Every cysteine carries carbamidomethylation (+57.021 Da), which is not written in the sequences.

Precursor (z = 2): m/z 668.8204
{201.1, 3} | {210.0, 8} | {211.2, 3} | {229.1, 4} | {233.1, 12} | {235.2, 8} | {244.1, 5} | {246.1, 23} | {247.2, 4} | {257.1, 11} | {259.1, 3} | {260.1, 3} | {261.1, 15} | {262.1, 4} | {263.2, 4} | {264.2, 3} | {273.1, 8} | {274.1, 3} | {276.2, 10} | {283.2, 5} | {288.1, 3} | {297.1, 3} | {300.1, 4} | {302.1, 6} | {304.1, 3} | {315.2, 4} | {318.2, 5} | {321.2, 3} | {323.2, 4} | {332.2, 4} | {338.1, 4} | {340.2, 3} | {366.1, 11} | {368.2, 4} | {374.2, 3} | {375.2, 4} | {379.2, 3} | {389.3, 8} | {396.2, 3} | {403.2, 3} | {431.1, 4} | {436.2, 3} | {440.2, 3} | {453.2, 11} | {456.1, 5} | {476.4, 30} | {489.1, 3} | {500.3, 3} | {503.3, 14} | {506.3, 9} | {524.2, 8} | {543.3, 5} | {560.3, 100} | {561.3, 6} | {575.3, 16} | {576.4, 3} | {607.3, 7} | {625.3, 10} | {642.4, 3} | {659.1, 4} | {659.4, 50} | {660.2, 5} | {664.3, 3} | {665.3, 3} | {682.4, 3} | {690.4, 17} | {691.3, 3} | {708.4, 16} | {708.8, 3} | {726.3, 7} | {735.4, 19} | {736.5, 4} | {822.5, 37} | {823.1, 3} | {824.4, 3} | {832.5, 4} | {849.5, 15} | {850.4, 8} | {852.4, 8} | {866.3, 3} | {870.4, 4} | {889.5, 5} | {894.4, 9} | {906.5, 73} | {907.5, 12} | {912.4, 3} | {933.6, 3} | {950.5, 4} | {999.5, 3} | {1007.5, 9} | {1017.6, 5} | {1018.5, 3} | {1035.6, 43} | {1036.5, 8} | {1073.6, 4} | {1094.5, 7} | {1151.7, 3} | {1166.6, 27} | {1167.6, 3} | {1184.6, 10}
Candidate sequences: {"GIMEGNCVSLTR": 0.99}
Modifications: only the fixed ones
Molecular formula: C53H93N17O19S2
Calculated monoisotopic mass: 1335.6275 Da
Precursor error: -0.9 ppm
Share of listed intensity explained: 38%
Protein: Retinoblastoma-like protein 1 (RBL1, P28749)
Protein's organism: Homo sapiens
Order taken from the database: G1-I2, T11-R12
Labelled peaks: 276.2 [y2]; 302.1 [b3]; 389.3 [y3]; 403.2 [a4]; 476.4 [y4]; 575.3 [y5]; 576.4 [y5 iso1]; 659.4 [parent-H2O²⁺]; 735.4 [y6]; 736.5 [y6 iso1]; 832.5 [y7-NH3]; 849.5 [y7]; 850.4 [y7 iso1]; 889.5 [y8-NH3]; 906.5 [y8]; 907.5 [y8 iso1]; 1017.6 [y9-H2O]; 1035.6 [y9]; 1036.5 [y9 iso1]; 1166.6 [y10]; 1167.6 [y10 iso1]

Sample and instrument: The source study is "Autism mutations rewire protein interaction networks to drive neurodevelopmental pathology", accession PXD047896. The sample derives from Homo sapiens. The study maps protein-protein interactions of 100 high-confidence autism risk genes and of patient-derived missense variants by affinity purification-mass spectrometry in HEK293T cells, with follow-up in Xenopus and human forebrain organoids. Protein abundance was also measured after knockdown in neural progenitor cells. Sample conditions: method: Orbitrap Fusion Lumos, label-free. Enzyme used for proteolysis: trypsin. The data were collected using HCD fragmentation. The fragment scans are low resolution (about ±0.5 m/z).